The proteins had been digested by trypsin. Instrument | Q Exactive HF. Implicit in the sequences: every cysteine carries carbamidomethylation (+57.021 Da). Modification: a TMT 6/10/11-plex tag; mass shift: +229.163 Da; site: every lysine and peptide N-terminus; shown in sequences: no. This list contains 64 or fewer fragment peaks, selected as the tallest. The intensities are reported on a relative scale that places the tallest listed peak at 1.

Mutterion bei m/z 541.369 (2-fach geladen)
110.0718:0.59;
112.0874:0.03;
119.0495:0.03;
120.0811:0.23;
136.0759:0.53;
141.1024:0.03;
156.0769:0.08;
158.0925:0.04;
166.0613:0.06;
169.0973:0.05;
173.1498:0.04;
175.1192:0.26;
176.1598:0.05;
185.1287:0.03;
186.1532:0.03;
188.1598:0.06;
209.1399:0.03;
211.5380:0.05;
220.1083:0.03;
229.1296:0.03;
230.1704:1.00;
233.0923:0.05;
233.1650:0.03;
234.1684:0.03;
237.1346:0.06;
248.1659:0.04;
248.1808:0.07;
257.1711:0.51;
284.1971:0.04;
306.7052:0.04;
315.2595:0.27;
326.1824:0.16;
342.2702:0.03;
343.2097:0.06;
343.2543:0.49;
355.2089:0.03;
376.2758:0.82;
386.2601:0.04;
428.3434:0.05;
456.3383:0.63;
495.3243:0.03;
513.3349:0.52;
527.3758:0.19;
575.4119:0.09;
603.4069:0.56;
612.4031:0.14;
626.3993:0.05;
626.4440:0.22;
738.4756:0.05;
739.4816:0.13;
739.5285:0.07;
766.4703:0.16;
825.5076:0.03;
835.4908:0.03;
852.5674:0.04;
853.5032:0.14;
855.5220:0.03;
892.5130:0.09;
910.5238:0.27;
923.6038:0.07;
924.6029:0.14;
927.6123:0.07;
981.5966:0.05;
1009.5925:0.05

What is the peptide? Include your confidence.
ILAVIPAR - very strong, 99%

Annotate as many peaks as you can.
112.0874 is imm(R-NH3); 158.0925 is y1-NH3; 175.1192 is y1; 229.1296 is y2-NH3; 230.1704 is cleaved tag; 284.1971 is internal LAV; 315.2595 is a1; 326.1824 is y3-NH3; 343.2097 is y3; 343.2543 is b1; 428.3434 is a2; 456.3383 is b2; 527.3758 is b3; 626.3993 is y6; 626.4440 is b4; 739.4816 is y7; 739.5285 is b5
Likely interfering peptide: ILFYSGVVHK (3+), giving 376.2758 is y1; 513.3349 is y2; 603.4069 is b3; 612.4031 is y3; 766.4703 is b4; 853.5032 is b5; 855.5220 is y6; 910.5238 is b6; 1009.5925 is b7